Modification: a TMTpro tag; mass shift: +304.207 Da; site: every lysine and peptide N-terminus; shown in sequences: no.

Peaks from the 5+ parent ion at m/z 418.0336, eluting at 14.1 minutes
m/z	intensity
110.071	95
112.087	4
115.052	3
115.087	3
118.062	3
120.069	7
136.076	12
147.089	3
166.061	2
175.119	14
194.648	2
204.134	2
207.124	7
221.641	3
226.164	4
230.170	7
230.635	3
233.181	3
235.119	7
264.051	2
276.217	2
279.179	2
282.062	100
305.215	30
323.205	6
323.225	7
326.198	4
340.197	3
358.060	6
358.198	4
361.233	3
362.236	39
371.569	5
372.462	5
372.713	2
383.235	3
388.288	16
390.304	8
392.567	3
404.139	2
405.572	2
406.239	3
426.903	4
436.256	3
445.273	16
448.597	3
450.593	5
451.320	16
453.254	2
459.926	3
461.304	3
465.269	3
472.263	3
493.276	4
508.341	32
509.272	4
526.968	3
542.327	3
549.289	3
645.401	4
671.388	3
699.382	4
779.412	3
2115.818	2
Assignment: GM[+15.9949]PHKCYHGK (confidence 99%)
Monoisotopic mass: 2085.1434 Da | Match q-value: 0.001 | Source protein: Large ribosomal subunit protein eL21 (RPL21, P46778) | Position in protein: 51-60 | Protein's organism: Homo sapiens | Observed mass: 2085.132 Da
Interpreted peaks:
  110.071 imm H
  136.076 imm Y
  226.164 y1^2
  305.215 whole tag
  323.205 y3^2
  362.236 b1
  392.567 b5^3
  404.139 internal CYH
  426.903 b6^3
  445.273 b2-CH4SO
  448.597 y6^3
  451.320 y1
  508.341 y2
  509.272 b2
  542.327 b3-CH4SO
  645.401 y3
  699.382 internal KCY

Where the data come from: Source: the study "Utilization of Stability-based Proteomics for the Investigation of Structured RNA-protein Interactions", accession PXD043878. Sample species: Homo sapiens. Experimental condition: strain: LNCaP; material: nuclear lysate. Proteolysis was carried out with trypsin. How were the spectra acquired? On Orbitrap Exploris 480, using HCD.